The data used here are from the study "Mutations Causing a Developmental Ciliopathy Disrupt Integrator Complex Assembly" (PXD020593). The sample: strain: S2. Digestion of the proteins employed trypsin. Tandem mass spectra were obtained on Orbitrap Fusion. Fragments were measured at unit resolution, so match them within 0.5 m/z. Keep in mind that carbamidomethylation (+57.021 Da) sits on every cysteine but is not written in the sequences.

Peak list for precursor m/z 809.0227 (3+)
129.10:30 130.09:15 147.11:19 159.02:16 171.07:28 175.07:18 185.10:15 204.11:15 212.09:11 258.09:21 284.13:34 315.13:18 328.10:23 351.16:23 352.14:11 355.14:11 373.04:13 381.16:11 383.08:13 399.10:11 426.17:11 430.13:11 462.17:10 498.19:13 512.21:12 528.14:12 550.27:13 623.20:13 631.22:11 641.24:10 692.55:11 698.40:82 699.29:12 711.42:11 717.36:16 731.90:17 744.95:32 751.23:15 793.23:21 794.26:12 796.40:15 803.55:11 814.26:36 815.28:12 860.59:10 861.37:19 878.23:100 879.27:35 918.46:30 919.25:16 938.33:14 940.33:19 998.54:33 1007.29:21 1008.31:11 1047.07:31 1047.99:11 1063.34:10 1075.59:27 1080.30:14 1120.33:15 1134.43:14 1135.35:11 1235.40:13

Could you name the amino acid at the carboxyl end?
K = lysine.

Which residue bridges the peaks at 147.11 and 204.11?
That is a gap of 57.00, so it matches glycine (G) (residue mass 57.02).

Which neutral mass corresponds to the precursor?
2424.046 Da, i.e. (m/z − 1.00728) × 3.

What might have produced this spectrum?
1) SSTGPCDEESIQGHFGWAQFGK (confidence 0.99)

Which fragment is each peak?
y1	147.11
y2	204.11
y3	351.16
y5	550.27
y7	793.23
y8	940.33
y10	1134.43
y13^2	731.90
y14^2	796.40
y15^2	861.37
y16^2	918.46
y17^2	998.54
y18^2	1047.07
y18^3	698.40
y19^2	1075.59
y20^3	751.23
b2	175.07
b5	430.13
b17^2	938.33
y1-H2O	129.10
y4-NH3	462.17
b3-H2O	258.09
b4-H2O	315.13
immonium W	159.02
y7 M+1	794.26
y10 M+1	1135.35

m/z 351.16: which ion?
The annotation at m/z 351.16 is y3, which stands for the last 3 residues (FGK), charge 1+.

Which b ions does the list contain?
b2, b5 and b17.

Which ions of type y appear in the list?
y1, y2, y3, y5, y7, y8, y10, y13, y14, y15, y16, y17, y18, y19 and y20.

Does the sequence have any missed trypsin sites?
It has none.